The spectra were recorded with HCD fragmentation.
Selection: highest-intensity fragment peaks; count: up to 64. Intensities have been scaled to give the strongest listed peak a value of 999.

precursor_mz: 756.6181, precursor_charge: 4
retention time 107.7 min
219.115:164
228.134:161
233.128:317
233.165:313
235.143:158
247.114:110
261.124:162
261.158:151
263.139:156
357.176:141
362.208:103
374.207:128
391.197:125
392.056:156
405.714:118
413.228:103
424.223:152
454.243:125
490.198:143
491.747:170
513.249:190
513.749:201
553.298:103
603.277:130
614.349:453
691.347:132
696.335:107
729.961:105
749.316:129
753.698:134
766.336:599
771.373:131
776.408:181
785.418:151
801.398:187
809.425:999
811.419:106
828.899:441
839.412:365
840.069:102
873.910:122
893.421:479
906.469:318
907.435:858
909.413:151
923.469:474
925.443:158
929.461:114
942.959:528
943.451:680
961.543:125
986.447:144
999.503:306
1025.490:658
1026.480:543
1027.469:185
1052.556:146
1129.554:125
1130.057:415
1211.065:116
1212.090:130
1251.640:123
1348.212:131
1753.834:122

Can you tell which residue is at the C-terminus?
R = arginine.

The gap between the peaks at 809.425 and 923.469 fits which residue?
The gap comes to 114.044. The residue that fits is asparagine (N), residue mass 114.043.

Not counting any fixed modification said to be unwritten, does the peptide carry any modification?
Yes, it carries oxidation on M1.

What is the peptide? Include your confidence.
{"M[+15.9949]VNELYPYIVEFEEEAKNPGLETHR": 0.99}

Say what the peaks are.
y3 +THR at 413.228; y7 at 809.425; y8 +N at 923.469; y11 +EAK at 1251.640; y14++ +FEE at 828.899; y15++ +E at 893.421; y16++ +V at 942.959; y17++ +I at 999.503; y19++ +PY at 1129.554; b2 +M[+15.9949]V at 247.114; b4 +NE at 490.198; b5 +L at 603.277; b6 +Y at 766.336; b8 +PY at 1026.480; y10-NH3++ at 553.298; b6-NH3 at 749.316; a2 at 219.115; internal NEL at 357.176; internal LYP at 374.207

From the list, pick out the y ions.
y3, y7, y8, y11, y14, y15, y16, y17 and y19.

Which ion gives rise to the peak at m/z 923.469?
That's y8 at m/z 923.469, in other words the last 8 residues (NPGLETHR), charge 1+.

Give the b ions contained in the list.
b2, b4, b5, b6 and b8.